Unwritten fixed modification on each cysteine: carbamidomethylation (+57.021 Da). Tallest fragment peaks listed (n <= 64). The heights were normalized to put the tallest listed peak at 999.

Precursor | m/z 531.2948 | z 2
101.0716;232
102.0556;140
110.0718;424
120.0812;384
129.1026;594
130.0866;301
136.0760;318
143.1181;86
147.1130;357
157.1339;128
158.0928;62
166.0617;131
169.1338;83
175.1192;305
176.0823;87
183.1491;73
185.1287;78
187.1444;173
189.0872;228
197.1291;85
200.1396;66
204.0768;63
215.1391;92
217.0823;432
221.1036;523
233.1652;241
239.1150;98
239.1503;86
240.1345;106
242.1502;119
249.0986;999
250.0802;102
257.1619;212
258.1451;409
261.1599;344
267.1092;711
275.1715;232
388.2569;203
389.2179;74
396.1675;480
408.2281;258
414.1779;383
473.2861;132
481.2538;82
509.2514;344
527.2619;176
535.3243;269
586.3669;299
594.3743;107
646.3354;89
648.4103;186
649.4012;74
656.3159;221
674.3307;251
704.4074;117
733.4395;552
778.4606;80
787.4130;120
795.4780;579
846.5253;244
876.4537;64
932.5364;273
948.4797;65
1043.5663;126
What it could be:
1. EHFLFLQK [high, 99%]
Calculated monoisotopic mass: 1060.5706 Da
Mass error: +4.2 ppm
Intensity explained: 65%
Bond coverage: 7 of 7
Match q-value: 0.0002
Protein match: NTF2 domain-containing protein (Tb10.70.5500, Q38C20)
Residues: 177-184
Observed mass: 1060.575 Da
Order not shown by the fragments: none
What each peak is:
m/z 101.0716: immonium Q
m/z 102.0556: a1
m/z 110.0718: immonium H
m/z 120.0812: immonium F
m/z 129.1026: y1-H2O
m/z 130.0866: y1-NH3
m/z 147.1130: y1
m/z 233.1652: internal FL-CO
m/z 239.1150: a2
m/z 242.1502: internal LQ
m/z 249.0986: b2-H2O
m/z 257.1619: y2-H2O
m/z 258.1451: y2-NH3
m/z 261.1599: internal FL
m/z 267.1092: b2
m/z 275.1715: y2
m/z 388.2569: y3
m/z 389.2179: internal FLQ
m/z 396.1675: b3-H2O
m/z 408.2281: internal FLF
m/z 414.1779: b3
m/z 509.2514: b4-H2O
m/z 527.2619: b4
m/z 535.3243: y4
m/z 646.3354: a5
m/z 648.4103: y5
m/z 656.3159: b5-H2O
m/z 674.3307: b5
m/z 787.4130: b6
m/z 795.4780: y6
m/z 932.5364: y7

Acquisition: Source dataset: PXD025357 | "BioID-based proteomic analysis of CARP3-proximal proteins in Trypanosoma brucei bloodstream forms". This one is from Trypanosoma brucei. Protease: trypsin. Instrument | Q Exactive. Peaks come from MaxQuant's processed lists, in which most multiply charged fragments are given as 1+.